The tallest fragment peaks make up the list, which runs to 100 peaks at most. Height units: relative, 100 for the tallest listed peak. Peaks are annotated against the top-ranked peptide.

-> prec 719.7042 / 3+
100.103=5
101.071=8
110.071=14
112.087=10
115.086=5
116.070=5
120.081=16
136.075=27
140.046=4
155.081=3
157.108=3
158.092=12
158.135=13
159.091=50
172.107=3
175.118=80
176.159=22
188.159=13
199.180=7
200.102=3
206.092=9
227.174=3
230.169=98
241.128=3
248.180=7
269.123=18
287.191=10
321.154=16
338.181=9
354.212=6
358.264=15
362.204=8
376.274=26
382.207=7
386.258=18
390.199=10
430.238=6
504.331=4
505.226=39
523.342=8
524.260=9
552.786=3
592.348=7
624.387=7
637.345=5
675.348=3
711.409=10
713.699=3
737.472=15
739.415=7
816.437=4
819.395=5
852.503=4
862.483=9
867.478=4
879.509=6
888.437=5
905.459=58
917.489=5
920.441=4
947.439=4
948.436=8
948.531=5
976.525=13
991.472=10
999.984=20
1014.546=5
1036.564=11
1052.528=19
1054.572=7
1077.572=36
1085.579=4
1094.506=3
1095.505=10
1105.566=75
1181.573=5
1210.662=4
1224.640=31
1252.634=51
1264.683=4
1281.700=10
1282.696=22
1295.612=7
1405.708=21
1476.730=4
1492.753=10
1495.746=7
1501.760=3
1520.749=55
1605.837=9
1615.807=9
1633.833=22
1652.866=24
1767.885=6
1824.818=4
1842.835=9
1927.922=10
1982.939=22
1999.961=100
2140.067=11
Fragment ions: {"y1": 175.118, "y2": 338.181, "y3": 524.260, "y4": 637.345, "y7": 905.459, "y8": 1052.528, "y9": 1181.573, "y10": 1295.612, "y11": 1652.866, "y12": 1767.885, "b1": 390.199, "b2": 505.226, "b3": 862.483, "b4": 976.525, "b5": 1105.566, "b6": 1252.634, "b7^2": 675.348, "b9": 1520.749, "b10": 1633.833, "y1-H2O": 157.108, "y1-NH3": 158.092, "y2-NH3": 321.154, "y7-NH3": 888.437, "a1": 362.204, "a4": 948.531, "a5": 1077.572, "a6": 1224.640, "a9": 1492.753, "a10": 1605.837, "precursor-H2O^3": 713.699, "PG internal": 155.081, "PGN internal": 269.123, "PGNL internal": 382.207, "imm R-NH3": 112.087, "imm F": 120.081, "imm Y": 136.075, "imm W": 159.091, "intact tag": 230.169}
Possible sequences:
1) [+229.1629]-C[+57.0215]DK[+229.1629]NEFPGNLWYR	very high
Mods: a TMT 6/10/11-plex tag on the N-terminus, carbamidomethylation on C1 and a TMT 6/10/11-plex tag on K3
Mass error: +1.3 ppm
Matched intensity: 58%
Observed mass: 2156.091 Da
Residues the ladder does not order: G8-N9

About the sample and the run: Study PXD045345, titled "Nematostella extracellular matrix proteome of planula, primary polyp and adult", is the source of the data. organism=Nematostella vectensis. Conditions of this sample: material: decellularized mesoglea (extracellular matrix). Proteolysis was carried out with trypsin. Acquisition instrument: Q Exactive.